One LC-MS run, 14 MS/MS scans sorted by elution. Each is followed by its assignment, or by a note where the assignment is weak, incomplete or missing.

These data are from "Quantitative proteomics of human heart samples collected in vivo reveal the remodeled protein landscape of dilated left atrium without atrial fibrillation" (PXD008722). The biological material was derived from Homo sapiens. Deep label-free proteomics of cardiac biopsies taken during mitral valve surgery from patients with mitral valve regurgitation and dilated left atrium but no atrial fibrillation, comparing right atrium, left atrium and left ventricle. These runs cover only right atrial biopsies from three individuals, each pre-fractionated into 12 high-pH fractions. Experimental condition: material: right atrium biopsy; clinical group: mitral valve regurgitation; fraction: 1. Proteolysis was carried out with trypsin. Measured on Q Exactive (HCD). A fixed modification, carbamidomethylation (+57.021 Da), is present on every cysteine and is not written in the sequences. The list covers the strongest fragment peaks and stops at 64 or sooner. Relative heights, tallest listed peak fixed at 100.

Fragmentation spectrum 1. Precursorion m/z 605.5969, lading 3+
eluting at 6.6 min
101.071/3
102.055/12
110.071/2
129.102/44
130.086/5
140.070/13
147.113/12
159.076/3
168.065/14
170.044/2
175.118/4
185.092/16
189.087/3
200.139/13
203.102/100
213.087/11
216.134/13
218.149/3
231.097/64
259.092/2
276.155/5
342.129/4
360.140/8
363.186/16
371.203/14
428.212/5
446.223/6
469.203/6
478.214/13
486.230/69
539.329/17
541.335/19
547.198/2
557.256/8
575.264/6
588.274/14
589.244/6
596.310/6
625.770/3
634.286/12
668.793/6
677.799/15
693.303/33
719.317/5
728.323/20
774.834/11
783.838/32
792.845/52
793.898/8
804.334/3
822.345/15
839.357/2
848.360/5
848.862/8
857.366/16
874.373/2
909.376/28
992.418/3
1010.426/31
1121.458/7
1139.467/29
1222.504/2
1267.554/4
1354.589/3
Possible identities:
#1 TEETSKETSESQDSEK | firm
Fragment assignments: 101.071: Imm-Q | 102.055: Imm-E | 129.102: y1-H2O | 130.086: y1-NH3 | 147.113: y1 | 189.087: internal TS | 203.102: a2 | 213.087: b2-H2O | 216.134: internal SK | 231.097: b2 | 259.092: internal EE | 276.155: y2 | 342.129: b3-H2O | 360.140: b3 | 363.186: y3 | 446.223: internal ETSK | 478.214: y4 | 589.244: y5-NH3 | 625.770: y11-NH3^2+ | 634.286: y11^2+ | 668.793: y12-H2O^2+ | 677.799: y12^2+ | 693.303: y6 | 719.317: y13-H2O^2+ | 728.323: y13^2+ | 783.838: y14-H2O^2+ | 792.845: y14^2+ | 804.334: y7-H2O | 822.345: y7 | 848.360: y15-H2O^2+ | 848.862: y15-H2O^2+ isotope | 857.366: y15^2+ | 909.376: y8 | 992.418: y9-H2O | 1010.426: y9 | 1121.458: y10-H2O | 1139.467: y10 | 1267.554: y11 | 1354.589: y12

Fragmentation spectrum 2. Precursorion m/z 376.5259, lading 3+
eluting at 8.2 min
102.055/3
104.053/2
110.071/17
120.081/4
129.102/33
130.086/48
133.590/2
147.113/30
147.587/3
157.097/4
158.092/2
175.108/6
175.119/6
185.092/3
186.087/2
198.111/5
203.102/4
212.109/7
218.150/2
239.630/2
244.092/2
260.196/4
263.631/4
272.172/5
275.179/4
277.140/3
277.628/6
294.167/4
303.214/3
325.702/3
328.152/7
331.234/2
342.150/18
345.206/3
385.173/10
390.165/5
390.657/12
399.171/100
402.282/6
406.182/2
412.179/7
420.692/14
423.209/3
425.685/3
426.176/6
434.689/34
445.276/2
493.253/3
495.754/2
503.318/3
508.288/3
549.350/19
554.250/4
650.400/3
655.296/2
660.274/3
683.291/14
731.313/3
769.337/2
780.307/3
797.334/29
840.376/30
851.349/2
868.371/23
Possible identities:
#1 HREMENAIK | firm
Fragment assignments: 102.055: Imm-E | 104.053: Imm-M | 110.071: Imm-H | 129.102: y1-H2O | 130.086: y1-NH3 | 147.113: y1 | 147.587: b2^2+ | 158.092: internal NA-CO | 186.087: internal NA | 203.102: b3-H2O^2+ | 212.109: b3^2+ | 244.092: internal EN | 260.196: y2 | 277.140: b2-NH3 | 277.628: b4^2+ | 294.167: b2 | 331.234: y3 | 342.150: b5^2+ | 390.165: b6-H2O^2+ | 390.657: b6-NH3^2+ | 399.171: b6^2+ | 406.182: b3-NH3 | 423.209: b3 | 425.685: b7-H2O^2+ | 426.176: b7-NH3^2+ | 434.689: b7^2+ | 445.276: y4 | 495.754: y8^2+ | 554.250: b4 | 655.296: a5 | 683.291: b5 | 769.337: a6 | 780.307: b6-NH3 | 797.334: b6 | 840.376: a7 | 851.349: b7-NH3 | 868.371: b7

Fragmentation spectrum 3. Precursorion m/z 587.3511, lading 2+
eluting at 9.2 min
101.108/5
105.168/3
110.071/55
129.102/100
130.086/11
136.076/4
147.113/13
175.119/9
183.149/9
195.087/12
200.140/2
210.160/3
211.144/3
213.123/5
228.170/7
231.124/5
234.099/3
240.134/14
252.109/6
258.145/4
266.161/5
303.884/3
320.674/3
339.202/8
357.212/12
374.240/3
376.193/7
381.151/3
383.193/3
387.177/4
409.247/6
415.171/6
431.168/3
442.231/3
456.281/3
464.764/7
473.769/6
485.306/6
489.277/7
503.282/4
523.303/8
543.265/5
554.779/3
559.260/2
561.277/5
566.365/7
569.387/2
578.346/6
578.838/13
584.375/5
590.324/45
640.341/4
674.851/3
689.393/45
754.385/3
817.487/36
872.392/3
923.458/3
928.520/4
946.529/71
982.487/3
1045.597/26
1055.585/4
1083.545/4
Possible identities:
#1 KVEKVTISNR | firm
Fragment assignments: 101.108: a1 | 175.119: y1 | 210.160: b2-H2O | 211.144: b2-NH3 | 228.170: b2 | 240.134: internal EK-H2O | 258.145: internal EK | 339.202: b3-H2O | 357.212: b3 | 376.193: y3 | 409.247: y7^2+ | 456.281: internal VEKV | 464.764: y8-H2O^2+ | 473.769: y8^2+ | 485.306: b4 | 489.277: y4 | 523.303: y9^2+ | 566.365: b5-H2O | 578.346: p-H2O^2+ | 578.838: p-NH3^2+ | 584.375: b5 | 590.324: y5 | 689.393: y6 | 817.487: y7 | 928.520: y8-H2O | 946.529: y8 | 1045.597: y9

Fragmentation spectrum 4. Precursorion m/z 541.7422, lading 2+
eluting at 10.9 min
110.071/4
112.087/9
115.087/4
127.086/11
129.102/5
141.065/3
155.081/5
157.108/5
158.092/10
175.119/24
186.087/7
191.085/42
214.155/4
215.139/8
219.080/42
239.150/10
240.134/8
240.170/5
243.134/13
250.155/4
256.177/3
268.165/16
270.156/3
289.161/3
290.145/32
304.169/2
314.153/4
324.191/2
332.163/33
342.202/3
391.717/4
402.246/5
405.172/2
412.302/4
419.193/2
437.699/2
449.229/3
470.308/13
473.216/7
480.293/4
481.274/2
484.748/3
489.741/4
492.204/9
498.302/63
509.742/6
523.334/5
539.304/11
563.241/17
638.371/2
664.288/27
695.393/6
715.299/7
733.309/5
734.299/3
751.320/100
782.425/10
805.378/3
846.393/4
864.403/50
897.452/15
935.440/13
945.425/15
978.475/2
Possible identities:
#1 M[+15.9949]ALSTASDDR | firm
Fragment assignments: 112.087: Imm-R-NH3 | 155.081: b2-CH4SO | 157.108: y1-H2O | 158.092: y1-NH3 | 175.119: y1 | 191.085: a2 | 219.080: b2 | 268.165: b3-CH4SO | 290.145: y2 | 304.169: a3 | 314.153: b3-H2O | 332.163: b3 | 405.172: y3 | 419.193: b4 | 492.204: y4 | 509.742: p-CH4SO^2+ | 563.241: y5 | 664.288: y6 | 733.309: y7-H2O | 734.299: y7-NH3 | 751.320: y7 | 846.393: y8-H2O | 864.403: y8 | 935.440: y9

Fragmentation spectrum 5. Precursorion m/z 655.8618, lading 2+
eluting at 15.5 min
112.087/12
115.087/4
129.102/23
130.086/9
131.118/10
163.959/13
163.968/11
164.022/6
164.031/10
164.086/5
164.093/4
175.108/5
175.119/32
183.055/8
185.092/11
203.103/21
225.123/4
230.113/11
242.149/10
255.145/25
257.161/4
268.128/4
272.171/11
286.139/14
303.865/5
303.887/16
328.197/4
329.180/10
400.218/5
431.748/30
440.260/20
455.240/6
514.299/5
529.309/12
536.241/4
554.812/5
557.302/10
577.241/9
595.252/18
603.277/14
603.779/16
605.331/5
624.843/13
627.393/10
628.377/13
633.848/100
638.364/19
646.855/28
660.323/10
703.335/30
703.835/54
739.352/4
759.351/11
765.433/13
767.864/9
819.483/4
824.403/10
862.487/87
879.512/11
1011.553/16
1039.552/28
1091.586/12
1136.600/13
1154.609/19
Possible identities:
#1 TTTQPPRGSIPR | firm
Fragment assignments: 112.087: Imm-R-NH3 | 175.108: a2 | 175.119: y1 | 185.092: b2-H2O | 203.103: b2 | 255.145: y2-NH3 | 272.171: y2 | 286.139: b3-H2O | 431.748: y8-NH3^2+ | 440.260: y8^2+ | 529.309: y5 | 554.812: y10^2+ | 605.331: y11^2+ | 646.855: p-H2O^2+ | 765.433: y7-NH3 | 862.487: y8-NH3 | 879.512: y8 | 1011.553: a10 | 1039.552: b10 | 1091.586: y10-NH3 | 1136.600: b11

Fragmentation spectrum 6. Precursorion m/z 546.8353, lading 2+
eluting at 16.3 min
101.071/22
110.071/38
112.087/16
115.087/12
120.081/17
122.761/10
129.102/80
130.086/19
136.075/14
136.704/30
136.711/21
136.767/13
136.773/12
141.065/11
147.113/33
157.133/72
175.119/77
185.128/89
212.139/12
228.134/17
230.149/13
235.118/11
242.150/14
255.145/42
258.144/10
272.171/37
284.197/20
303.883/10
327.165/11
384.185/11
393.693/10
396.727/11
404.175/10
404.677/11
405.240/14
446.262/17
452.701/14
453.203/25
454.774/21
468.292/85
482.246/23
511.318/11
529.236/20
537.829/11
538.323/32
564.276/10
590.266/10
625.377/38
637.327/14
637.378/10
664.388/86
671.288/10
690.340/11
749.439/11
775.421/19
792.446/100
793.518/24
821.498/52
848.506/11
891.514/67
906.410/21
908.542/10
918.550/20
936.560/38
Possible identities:
#1 ALVQGRPVPR | firm
Fragment assignments: 101.071: Imm-Q | 112.087: Imm-R-NH3 | 157.133: a2 | 175.119: y1 | 185.128: b2 | 228.134: internal VQ | 255.145: y2-NH3 | 272.171: y2 | 284.197: b3 | 396.727: y7-NH3^2+ | 405.240: y7^2+ | 446.262: y8-NH3^2+ | 454.774: y8^2+ | 468.292: y4 | 511.318: y9^2+ | 537.829: p-H2O^2+ | 538.323: p-NH3^2+ | 625.377: b6 | 664.388: y6-NH3 | 792.446: y7-NH3 | 821.498: b8 | 891.514: y8-NH3 | 908.542: y8 | 918.550: b9

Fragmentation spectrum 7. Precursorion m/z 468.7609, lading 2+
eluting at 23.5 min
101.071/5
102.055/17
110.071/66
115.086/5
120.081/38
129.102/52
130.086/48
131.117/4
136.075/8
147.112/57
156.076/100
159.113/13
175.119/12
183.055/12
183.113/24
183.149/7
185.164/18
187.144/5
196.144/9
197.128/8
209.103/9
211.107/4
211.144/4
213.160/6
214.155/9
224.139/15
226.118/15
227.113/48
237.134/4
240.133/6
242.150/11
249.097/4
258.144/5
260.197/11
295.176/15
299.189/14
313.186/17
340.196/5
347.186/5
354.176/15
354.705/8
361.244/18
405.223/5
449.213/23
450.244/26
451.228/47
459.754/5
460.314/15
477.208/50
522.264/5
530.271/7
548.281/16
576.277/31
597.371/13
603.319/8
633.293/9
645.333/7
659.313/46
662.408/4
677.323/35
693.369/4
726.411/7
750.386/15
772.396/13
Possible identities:
#1 [-17.0265]-QVEHVTIK | firm
Fragment assignments: 101.071: Imm-Q | 102.055: Imm-E | 110.071: Imm-H | 129.102: y1-H2O | 130.086: y1-NH3 | 147.112: y1 | 183.113: a2 | 211.107: b2 | 237.134: internal HV | 260.197: y2 | 299.189: y5^2+ | 354.705: y6-H2O^2+ | 361.244: y3 | 449.213: a4 | 459.754: p-H2O^2+ | 460.314: y4 | 477.208: b4 | 548.281: a5 | 576.277: b5 | 597.371: y5 | 659.313: b6-H2O | 677.323: b6 | 726.411: y6 | 772.396: b7-H2O

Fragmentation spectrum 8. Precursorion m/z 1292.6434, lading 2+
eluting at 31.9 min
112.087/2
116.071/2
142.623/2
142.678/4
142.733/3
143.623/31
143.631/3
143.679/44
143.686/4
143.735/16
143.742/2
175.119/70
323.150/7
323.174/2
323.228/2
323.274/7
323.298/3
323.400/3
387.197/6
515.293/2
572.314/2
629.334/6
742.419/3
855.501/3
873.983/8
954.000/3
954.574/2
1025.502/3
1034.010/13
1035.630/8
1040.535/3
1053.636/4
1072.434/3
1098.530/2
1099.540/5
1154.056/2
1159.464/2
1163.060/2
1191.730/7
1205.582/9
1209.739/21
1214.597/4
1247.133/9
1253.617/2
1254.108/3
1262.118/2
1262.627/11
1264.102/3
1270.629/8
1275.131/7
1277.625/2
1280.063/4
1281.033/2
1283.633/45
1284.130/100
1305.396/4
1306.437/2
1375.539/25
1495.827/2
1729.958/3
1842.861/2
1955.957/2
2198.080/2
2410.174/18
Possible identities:
#1 LFQECCPHSTDRVVLIGGKPDR | firm
Fragment assignments: 112.087: Imm-R-NH3 | 175.119: y1 | 387.197: y3 | 515.293: y4 | 572.314: y5 | 629.334: y6 | 742.419: y7 | 855.501: y8 | 873.983: y16^2+ | 954.000: y17^2+ | 954.574: y9 | 1025.502: y18-NH3^2+ | 1034.010: y18^2+ | 1035.630: y10-H2O | 1053.636: y10 | 1072.434: b8 | 1098.530: y19^2+ | 1099.540: b19^2+ | 1154.056: y20-NH3^2+ | 1159.464: b9 | 1191.730: y11-H2O | 1205.582: b21^2+ | 1209.739: y11 | 1283.633: p-H2O^2+ | 1284.130: p-NH3^2+ | 1375.539: b11 | 1495.827: y14-NH3 | 1842.861: b15 | 1955.957: b16 | 2198.080: b19 | 2410.174: b21

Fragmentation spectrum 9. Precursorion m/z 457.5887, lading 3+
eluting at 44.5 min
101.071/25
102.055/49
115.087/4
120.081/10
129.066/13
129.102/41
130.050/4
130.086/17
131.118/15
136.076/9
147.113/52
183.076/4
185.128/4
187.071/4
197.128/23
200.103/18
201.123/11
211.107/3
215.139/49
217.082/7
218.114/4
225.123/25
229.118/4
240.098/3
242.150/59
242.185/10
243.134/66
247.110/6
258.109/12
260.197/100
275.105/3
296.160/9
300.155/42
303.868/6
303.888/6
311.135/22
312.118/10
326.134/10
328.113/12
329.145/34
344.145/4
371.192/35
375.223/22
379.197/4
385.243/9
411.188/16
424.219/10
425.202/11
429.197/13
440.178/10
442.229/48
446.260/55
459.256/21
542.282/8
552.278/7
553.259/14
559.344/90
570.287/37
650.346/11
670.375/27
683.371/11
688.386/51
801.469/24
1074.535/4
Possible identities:
#1 LQEAQLELADIK | firm
Fragment assignments: 101.071: Imm-Q | 102.055: Imm-E | 129.102: y1-H2O | 130.086: y1-NH3 | 147.113: y1 | 185.128: internal LA | 187.071: internal AD | 200.103: internal AQ | 201.123: internal DI-CO | 215.139: internal LE-CO | 225.123: b2-NH3 | 229.118: internal DI | 240.098: internal QE-H2O | 242.150: b2 | 242.185: y2-H2O | 243.134: internal LE | 258.109: internal QE | 260.197: y2 | 300.155: internal LAD | 311.135: internal QEA-H2O | 329.145: internal QEA | 371.192: b3 | 375.223: y3 | 424.219: b4-H2O | 425.202: b4-NH3 | 429.197: internal ELAD | 442.229: b4 | 446.260: y4 | 552.278: b5-H2O | 553.259: b5-NH3 | 559.344: y5 | 570.287: b5 | 670.375: y6-H2O | 683.371: b6 | 688.386: y6 | 801.469: y7

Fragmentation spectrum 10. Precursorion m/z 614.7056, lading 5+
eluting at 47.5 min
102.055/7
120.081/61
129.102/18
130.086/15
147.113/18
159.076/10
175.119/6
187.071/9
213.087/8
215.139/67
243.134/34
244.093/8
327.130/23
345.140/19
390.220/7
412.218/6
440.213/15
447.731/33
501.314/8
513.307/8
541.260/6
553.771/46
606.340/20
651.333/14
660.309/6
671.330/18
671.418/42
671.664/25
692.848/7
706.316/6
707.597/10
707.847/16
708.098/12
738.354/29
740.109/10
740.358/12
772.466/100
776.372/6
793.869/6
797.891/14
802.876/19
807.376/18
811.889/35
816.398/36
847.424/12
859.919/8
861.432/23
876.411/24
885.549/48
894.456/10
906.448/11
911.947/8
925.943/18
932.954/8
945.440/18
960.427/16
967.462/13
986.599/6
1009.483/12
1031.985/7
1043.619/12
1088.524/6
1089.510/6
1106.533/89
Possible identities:
#1 LEAQTRPFDIRTECFVPDDKEEFVK | good
Fragment assignments: 102.055: Imm-E | 120.081: Imm-F | 129.102: y1-H2O | 130.086: y1-NH3 | 147.113: y1 | 215.139: a2 | 243.134: b2 | 390.220: y6^2+ | 447.731: y7^2+ | 553.771: y9^2+ | 651.333: y5 | 671.330: y16^3+ | 671.664: y16^3+ isotope | 894.456: y7 | 932.954: b15^2+ | 1009.483: y8 | 1088.524: b18^2+ | 1089.510: y9-NH3 | 1106.533: y9

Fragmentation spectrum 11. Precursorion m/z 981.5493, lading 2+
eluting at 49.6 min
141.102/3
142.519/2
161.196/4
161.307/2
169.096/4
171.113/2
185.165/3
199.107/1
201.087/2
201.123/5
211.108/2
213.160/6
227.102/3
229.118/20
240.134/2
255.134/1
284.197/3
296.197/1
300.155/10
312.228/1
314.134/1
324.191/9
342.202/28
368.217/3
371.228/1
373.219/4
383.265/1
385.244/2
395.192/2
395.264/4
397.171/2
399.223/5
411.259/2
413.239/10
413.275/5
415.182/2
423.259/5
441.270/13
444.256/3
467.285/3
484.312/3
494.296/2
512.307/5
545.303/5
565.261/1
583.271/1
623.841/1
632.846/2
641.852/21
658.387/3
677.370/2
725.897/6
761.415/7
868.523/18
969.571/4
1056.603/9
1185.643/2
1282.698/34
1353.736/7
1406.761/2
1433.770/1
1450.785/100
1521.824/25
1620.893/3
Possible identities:
#1 EVLVAPAPESTPIITAPTR | firm
Fragment assignments: 141.102: internal AP-CO | 169.096: internal AP | 171.113: internal VA | 185.165: internal VL-CO | 199.107: internal TP | 201.123: a2 | 211.108: b2-H2O | 213.160: internal VL | 227.102: internal PE | 229.118: b2 | 240.134: internal APA | 284.197: internal LVA | 312.228: internal VLV | 314.134: internal PES | 324.191: b3-H2O | 342.202: b3 | 373.219: y3 | 383.265: internal VLVA | 395.192: internal PAPE | 399.223: internal STPI | 413.275: a4 | 415.182: internal PEST | 423.259: b4-H2O | 441.270: b4 | 444.256: y4 | 484.312: a5 | 494.296: b5-H2O | 512.307: b5 | 545.303: y5 | 583.271: internal PAPEST | 632.846: y12-H2O^2+ | 641.852: y12^2+ | 658.387: y6 | 677.370: y13^2+ | 725.897: y14^2+ | 761.415: y15^2+ | 868.523: y8 | 969.571: y9 | 1056.603: y10 | 1185.643: y11 | 1282.698: y12 | 1353.736: y13 | 1433.770: y14-NH3 | 1450.785: y14 | 1521.824: y15 | 1620.893: y16

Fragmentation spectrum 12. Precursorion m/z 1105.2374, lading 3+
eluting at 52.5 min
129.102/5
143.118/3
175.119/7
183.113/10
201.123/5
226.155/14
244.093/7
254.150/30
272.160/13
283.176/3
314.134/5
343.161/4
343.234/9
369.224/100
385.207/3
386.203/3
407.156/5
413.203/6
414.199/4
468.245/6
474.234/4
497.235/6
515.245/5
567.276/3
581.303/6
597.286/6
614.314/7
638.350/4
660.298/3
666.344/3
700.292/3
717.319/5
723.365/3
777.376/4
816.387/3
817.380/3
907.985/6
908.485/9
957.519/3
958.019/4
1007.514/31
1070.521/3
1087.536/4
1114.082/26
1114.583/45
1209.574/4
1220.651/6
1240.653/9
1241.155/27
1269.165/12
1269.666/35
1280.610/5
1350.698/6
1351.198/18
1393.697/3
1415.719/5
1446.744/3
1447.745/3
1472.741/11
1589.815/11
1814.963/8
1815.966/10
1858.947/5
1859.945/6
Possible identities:
#1 VTAVNEYGPGVPTDVPKPVLASDPLSEPDPPR | firm
Fragment assignments: 175.119: y1 | 183.113: b2-H2O | 201.123: b2 | 226.155: internal PK | 244.093: internal NE | 254.150: b3-H2O | 272.160: b3 | 314.134: internal PTD | 343.161: internal VNE | 369.224: y3 | 386.203: internal TAVN | 407.156: internal NEY | 413.203: internal VPTD | 414.199: internal AVNE | 468.245: b5-NH3 | 567.276: internal PGVPTD | 581.303: y5 | 597.286: b6-NH3 | 614.314: b6 | 638.350: internal PTDVPK | 777.376: b7 | 816.387: b8-H2O | 817.380: b8-NH3 | 907.985: y17^2+ | 908.485: y17^2+ isotope | 957.519: y18^2+ | 958.019: y18^2+ isotope | 1007.514: y9 | 1070.521: b11-NH3 | 1087.536: b11 | 1114.082: y21^2+ | 1114.583: y21^2+ isotope | 1209.574: y11 | 1240.653: y24^2+ | 1269.165: y25^2+ | 1269.666: y25^2+ isotope | 1280.610: y12 | 1350.698: y26^2+ | 1393.697: y13 | 1415.719: b28^2+ | 1589.815: y15 | 1814.963: y17 | 1815.966: y17 isotope

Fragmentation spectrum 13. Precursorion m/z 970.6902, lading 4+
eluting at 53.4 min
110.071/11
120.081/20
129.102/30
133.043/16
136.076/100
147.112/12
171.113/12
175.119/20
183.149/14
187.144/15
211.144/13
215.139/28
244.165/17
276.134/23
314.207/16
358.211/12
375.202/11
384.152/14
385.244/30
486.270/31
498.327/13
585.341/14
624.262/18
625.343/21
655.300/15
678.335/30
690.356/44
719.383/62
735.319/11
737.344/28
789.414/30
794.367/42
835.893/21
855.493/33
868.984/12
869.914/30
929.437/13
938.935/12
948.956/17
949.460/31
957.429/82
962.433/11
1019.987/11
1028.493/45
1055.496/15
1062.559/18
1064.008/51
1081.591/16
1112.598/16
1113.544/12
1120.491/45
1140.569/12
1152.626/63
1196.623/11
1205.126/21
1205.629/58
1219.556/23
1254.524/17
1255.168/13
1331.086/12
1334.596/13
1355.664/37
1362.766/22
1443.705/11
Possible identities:
#1 HEEDLLGYYVDCCVAGTNLWEPCNHKPIGYNR | good
Fragment assignments: 110.071: Imm-H | 133.043: Imm-C(cam) | 136.076: Imm-Y | 171.113: internal LG | 175.119: y1 | 183.149: internal PI-CO | 211.144: internal PI | 384.152: internal GYY | 624.262: b5 | 678.335: y11^2+ | 719.383: y6 | 737.344: b6 | 794.367: b7 | 835.893: y13^2+ | 929.437: a8 | 949.460: y15^2+ | 957.429: b8 | 1019.987: y17-NH3^2+ | 1028.493: y17^2+ | 1055.496: y18-NH3^2+ | 1064.008: y18^2+ | 1113.544: y19^2+ | 1120.491: b9 | 1219.556: b10 | 1254.524: b21-NH3^2+ | 1331.086: y22^2+ | 1334.596: b11 | 1355.664: y11

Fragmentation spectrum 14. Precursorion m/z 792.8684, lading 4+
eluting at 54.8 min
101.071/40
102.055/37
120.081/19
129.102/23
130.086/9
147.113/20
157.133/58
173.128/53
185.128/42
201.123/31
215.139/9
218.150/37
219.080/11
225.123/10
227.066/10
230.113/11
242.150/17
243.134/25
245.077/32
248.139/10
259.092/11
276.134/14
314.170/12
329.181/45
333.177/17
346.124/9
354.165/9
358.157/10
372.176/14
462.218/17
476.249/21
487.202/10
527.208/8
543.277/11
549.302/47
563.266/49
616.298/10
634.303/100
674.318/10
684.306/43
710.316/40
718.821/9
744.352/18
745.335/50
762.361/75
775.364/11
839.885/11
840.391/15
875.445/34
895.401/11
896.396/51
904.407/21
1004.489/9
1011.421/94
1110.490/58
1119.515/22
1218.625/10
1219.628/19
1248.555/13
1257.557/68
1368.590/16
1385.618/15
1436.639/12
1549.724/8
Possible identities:
#1 ALETQMEEM[+15.9949]KTQLEELEDELQATEDAK | fair
#2 ALETQM[+15.9949]EEMKTQLEELEDELQATEDAK | speculative
The fragments leave the site open.
Fragment assignments (top candidate): 101.071: Imm-Q | 102.055: Imm-E | 129.102: y1-H2O | 130.086: y1-NH3 | 147.113: y1 | 157.133: a2 | 185.128: b2 | 201.123: y2-NH3 | 215.139: internal LE-CO | 218.150: y2 | 225.123: internal LE-H2O | 227.066: internal ED-H2O | 230.113: internal TQ | 242.150: internal QL | 243.134: internal LE | 245.077: internal ED | 259.092: internal EE | 314.170: b3 | 333.177: y3 | 346.124: internal TED | 354.165: internal LEE-H2O | 358.157: internal LED | 372.176: internal LEE | 462.218: y4 | 487.202: internal ELED | 543.277: b5 | 563.266: y5 | 616.298: y6-H2O | 634.303: y6 | 674.318: b6 | 710.316: b12-NH3^2+ | 718.821: b12^2+ | 744.352: y7-H2O | 745.335: y7-NH3 | 762.361: y7 | 775.364: b13^2+ | 839.885: b14^2+ | 840.391: b14^2+ isotope | 875.445: y8 | 895.401: b15-H2O^2+ | 904.407: b15^2+ | 1004.489: y9 | 1119.515: y10 | 1248.555: y11 | 1436.639: b12 | 1549.724: b13